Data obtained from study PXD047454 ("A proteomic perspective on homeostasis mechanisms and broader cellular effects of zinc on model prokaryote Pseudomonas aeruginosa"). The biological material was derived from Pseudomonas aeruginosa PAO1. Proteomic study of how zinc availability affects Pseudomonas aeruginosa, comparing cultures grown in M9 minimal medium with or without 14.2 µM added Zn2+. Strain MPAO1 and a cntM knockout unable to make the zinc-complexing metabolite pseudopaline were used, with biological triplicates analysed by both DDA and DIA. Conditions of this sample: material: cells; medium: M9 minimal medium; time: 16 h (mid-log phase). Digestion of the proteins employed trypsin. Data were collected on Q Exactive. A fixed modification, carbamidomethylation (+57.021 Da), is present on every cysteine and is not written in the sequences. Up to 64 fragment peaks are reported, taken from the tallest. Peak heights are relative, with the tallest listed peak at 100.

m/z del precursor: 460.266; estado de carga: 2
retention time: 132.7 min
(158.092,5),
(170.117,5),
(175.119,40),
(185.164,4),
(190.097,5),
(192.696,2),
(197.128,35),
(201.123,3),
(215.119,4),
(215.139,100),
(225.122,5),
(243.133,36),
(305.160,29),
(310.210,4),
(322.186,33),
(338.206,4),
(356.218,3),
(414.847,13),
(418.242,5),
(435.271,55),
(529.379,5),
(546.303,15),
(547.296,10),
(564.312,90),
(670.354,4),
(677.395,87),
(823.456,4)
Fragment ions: 215.139 -> a(2), 564.312 -> y(4), 677.395 -> y(5), 435.271 -> y(3), 175.119 -> y(1), 243.133 -> b(2), 322.186 -> y(2), 305.160 -> y(2)-NH3, 546.303 -> y(4)-H2O, 158.092 -> y(1)-NH3, 225.122 -> b(2)-H2O, 418.242 -> y(3)-NH3, 338.206 -> b(3)-H2O, 356.218 -> b(3)
Best hit: EIIEIFR
Confidence in the match: 0.99
Mods: none | Elemental formula: C43H70N10O12 | Calculated monoisotopic mass: 918.5175 Da | Matched intensity: 84% | Backbone bonds with an ion: 5 of 6 | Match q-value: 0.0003 | Organism: Pseudomonas aeruginosa | Precursor neutral mass: 918.517 Da | Residues whose order the peaks leave open: E1-I2